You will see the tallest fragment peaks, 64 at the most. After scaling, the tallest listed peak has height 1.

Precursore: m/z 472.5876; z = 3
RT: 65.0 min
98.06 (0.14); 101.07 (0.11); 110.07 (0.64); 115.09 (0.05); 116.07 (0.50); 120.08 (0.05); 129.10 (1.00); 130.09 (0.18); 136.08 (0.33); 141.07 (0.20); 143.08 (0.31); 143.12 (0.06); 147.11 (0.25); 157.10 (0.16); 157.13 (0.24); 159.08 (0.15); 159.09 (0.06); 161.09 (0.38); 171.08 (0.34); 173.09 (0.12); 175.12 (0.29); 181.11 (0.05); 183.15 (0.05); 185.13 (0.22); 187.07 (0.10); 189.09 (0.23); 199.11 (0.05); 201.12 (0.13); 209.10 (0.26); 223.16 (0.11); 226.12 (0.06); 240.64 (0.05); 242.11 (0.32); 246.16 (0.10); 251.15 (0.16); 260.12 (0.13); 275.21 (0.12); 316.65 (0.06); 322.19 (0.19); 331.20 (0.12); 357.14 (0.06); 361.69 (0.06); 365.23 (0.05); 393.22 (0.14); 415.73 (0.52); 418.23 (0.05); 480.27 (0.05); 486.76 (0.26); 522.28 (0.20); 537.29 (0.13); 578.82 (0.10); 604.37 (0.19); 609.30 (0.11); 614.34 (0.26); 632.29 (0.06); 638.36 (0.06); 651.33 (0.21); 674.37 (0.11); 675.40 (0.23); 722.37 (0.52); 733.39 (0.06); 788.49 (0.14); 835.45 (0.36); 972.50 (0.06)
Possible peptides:
1. STALAHLANGPHAR | 99%
Modified residues: none; Elemental formula: C60H98N22O18; Calculated mass: 1414.7429 Da; Intensity explained: 42%; Source protein: Uncharacterized helicase C28H8.3 (C28H8.3, Q09475); Order not shown by the fragments: S1-T2, P11-H12
Interpreted peaks:
- immonium H, 110.07
- y7, 722.37
- a2, 161.09
- y8, 835.45
- b2-H2O, 171.08
- b3-H2O, 242.11
- y1, 175.12
- y12²⁺, 614.34
- y9²⁺, 486.76
- b2, 189.09
- y6, 651.33
- y10²⁺, 522.28
- internal-LAH, 322.19
- internal-ALAH, 393.22
- y5, 537.29
- b3, 260.12
- y11²⁺, 578.82
- y2, 246.16
- y7²⁺, 361.69
- y9, 972.50
- y8²⁺, 418.23
- y4, 480.27
- y4²⁺, 240.64

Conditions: Derived from Caenorhabditis elegans. Sample details: material: whole animals, neuronal proteins labelled by TurboID; genotype: pan-neuronal pkc-1(A160E) gain of function; pan-neuronal TurboID; time: young adult; extract: streptavidin-enriched proteins, total peptides. Cleaved with trypsin. The mass spectrometer used was Q Exactive HF, with HCD as the fragmentation method.